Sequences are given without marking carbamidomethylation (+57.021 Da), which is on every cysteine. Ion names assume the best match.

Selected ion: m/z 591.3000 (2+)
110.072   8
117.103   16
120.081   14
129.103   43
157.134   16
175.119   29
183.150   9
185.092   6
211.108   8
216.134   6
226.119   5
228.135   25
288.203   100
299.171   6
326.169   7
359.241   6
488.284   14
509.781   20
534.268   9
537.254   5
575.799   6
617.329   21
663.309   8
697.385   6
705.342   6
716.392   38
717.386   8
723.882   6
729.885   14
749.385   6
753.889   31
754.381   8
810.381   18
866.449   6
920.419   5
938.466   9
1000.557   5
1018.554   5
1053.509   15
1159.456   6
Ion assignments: 120.081: imm. F; 175.119: y1; 216.134: a2; 226.119: b2-H2O; 288.203: y2; 534.268: y4; 663.309: y5; 810.381: y6; 938.466: y7; 1053.509: y8
Candidate: KDKFEMDLR (confidence 0.90)
Mods: none
Mass error: -4.7 ppm
Bond coverage: 7 of 8
Residues whose order the peaks leave open: M6-D7

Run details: The biological material was derived from Homo sapiens. The peptide ions were fragmented by HCD.